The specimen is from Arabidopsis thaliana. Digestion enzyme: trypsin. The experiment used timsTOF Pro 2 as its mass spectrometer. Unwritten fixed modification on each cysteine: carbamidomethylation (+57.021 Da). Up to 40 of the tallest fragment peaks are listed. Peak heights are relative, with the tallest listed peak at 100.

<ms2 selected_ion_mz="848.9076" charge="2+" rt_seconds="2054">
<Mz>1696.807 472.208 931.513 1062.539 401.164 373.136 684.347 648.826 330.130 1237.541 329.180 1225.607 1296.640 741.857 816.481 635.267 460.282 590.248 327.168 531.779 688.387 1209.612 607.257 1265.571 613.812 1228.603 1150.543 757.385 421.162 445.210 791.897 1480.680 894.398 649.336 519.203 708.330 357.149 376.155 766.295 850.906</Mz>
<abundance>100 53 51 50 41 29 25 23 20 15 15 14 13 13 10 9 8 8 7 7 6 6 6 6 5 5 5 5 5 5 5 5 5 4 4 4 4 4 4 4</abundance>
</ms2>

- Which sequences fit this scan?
  DVDAAYMN(+0.98)KVELQ(+0.98)AK, 0.99

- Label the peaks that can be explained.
  y4: 460.282
y6: 688.387
y7: 816.481
y8: 931.513
y9: 1062.539
y9²⁺: 531.779
y10: 1225.607
y11: 1296.640
y11²⁺: 648.826
y12²⁺: 684.347
y13²⁺: 741.857
b3: 330.130
b4: 401.164
b5: 472.208
b6: 635.267
b7: 766.295
b11: 1237.541
y3-H2O: 329.180
parent: 1696.807

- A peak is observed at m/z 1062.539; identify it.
  That's y9 at m/z 1062.539, in other words the last 9 residues (MNKVELQAK), charge 1+.

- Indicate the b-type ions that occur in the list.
  b3, b4, b5, b6, b7 and b11.

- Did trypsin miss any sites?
  1 missed: after K9.

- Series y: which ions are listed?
  y4, y6, y7, y8, y9, y10, y11, y12 and y13.